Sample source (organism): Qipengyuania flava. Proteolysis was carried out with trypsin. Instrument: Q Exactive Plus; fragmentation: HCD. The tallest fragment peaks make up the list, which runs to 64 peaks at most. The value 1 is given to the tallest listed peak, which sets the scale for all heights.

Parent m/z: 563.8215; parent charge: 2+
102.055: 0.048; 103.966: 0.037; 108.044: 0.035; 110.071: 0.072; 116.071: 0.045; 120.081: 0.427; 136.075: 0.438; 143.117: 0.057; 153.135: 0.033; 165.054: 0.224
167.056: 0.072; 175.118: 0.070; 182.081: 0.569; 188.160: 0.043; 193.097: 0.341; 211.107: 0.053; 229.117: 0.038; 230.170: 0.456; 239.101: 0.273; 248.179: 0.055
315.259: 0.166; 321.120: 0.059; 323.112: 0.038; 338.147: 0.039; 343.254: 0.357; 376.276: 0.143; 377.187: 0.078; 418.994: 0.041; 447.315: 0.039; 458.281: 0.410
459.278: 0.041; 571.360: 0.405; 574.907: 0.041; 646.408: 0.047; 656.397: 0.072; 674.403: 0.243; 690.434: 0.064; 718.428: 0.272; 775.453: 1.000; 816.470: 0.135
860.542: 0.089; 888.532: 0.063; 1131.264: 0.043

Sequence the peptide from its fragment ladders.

For precursor m/z 563.8215 and charge 2+: neutral mass 1125.628 Da.

b ladder as read from the N-terminus, with a proton (1.007) as the base:
b1 343.254: +342.247 = L/I with the terminal +229.16
b2 458.281: +115.027 = D
b3 571.360: +113.079 = L/I
b4 718.428: +147.068 = F
b5 775.453: +57.025 = G
b6 888.532: +113.079 = L/I
Delta mass, final b ion to full peptide (MH+ minus water): 220.09 = possibly G + Y (order not shown)

Putting the steps together: [+229.1629]-LDLFGL[gap 220.09]. This is not a full sequence. Any L could be I.

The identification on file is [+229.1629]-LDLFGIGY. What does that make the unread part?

- GY: calculated 220.085, observed 220.09
The whole peptide comes to 1125.627 Da, against 1125.628 measured.

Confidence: high
Annotation: y1 182.081, y2 239.101, b1 343.254, b2 458.281, b3 571.360, b4 718.428, b5 775.453, b6 888.532, a1 315.259, a4 690.434, a6 860.542, internal DL 229.117, imm. F 120.081, imm. Y 136.075, intact tag 230.170